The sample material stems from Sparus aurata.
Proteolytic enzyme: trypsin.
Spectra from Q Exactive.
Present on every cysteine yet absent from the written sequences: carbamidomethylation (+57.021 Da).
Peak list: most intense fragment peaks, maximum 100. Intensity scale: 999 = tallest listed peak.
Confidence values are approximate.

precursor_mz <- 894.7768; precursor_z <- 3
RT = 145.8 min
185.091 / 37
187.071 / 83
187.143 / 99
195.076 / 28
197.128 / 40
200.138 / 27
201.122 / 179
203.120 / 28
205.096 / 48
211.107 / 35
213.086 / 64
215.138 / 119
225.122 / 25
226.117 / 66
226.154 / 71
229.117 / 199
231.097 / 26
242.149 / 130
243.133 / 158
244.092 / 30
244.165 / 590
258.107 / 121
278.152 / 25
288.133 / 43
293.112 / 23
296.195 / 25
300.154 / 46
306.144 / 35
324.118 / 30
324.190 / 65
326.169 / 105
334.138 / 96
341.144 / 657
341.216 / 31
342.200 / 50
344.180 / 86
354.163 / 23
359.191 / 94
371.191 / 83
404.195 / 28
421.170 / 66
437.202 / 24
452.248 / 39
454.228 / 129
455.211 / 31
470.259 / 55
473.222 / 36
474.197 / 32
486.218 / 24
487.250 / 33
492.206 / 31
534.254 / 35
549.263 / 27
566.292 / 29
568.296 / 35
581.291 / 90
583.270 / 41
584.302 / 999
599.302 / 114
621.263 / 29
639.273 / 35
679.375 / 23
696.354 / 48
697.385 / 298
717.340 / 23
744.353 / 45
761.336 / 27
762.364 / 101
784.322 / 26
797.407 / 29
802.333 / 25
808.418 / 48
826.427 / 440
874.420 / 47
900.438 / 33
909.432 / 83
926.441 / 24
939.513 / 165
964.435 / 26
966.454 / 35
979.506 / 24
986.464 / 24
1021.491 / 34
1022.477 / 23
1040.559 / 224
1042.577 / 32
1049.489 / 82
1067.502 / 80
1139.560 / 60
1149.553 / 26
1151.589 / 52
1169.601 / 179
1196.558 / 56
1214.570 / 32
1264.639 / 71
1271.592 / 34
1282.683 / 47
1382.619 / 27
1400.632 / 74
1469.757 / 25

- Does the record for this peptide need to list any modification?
  No, none.

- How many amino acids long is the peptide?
  Length: 23 residues.

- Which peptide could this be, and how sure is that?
  EVIQEYFGTFGEIETIELPQDPK - 0.99

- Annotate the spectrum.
  185.091 (DP-CO internal), 187.071 (GE internal), 187.143 (TI-CO internal), 197.128 (TI-H2O internal), 201.122 (a_2), 205.096 (FG internal), 211.107 (b_2-H2O), 213.086 (DP internal), 215.138 (TI internal), 225.122 (EI-H2O internal), 226.117 (PQ internal), 226.154 (y_2-H2O), 229.117 (b_2), 231.097 (ET internal), 242.149 (IQ internal), 243.133 (EI internal), 244.092 (QD internal), 244.165 (y_2), 258.107 (QE internal), 288.133 (FGT-H2O internal), 293.112 (EY internal), 300.154 (GEI internal), 306.144 (FGT internal), 324.190 (b_3-H2O), 326.169 (IET-H2O internal), 334.138 (FGE internal), 341.144 (PQD internal), 341.216 (VIQ internal), 342.200 (b_3), 344.180 (IET internal), 359.191 (y_3), 371.191 (IQE internal), 421.170 (QEY internal), 452.248 (b_4-H2O), 454.228 (LPQD internal), 470.259 (b_4), 473.222 (EIET internal), 487.250 (y_4), 534.254 (IQEY internal), 566.292 (y_5-H2O), 581.291 (b_5-H2O), 584.302 (y_5), 599.302 (b_5), 679.375 (y_6-H2O), 697.385 (y_6), 744.353 (b_6-H2O), 762.364 (b_6), 808.418 (y_14^2), 826.427 (y_7), 909.432 (b_7), 939.513 (y_8), 966.454 (b_8), 1040.559 (y_9), 1049.489 (b_9-H2O), 1067.502 (b_9), 1151.589 (y_10-H2O), 1169.601 (y_10), 1196.558 (b_10-H2O), 1214.570 (b_10), 1271.592 (b_11), 1282.683 (y_11), 1382.619 (b_12-H2O), 1400.632 (b_12)

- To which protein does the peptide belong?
  Heterogeneous nuclear ribonucleoprotein A/B (HNRNPAB, A0A671VDB1), residues 170 to 192.

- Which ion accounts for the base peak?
  m/z 584.302 represents y_5, namely the last 5 residues (PQDPK), charge 1+.

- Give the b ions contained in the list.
  b2, b3, b4, b5, b6, b7, b8, b9, b10, b11 and b12.

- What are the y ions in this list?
  y2, y3, y4, y5, y6, y7, y8, y9, y10, y11 and y14.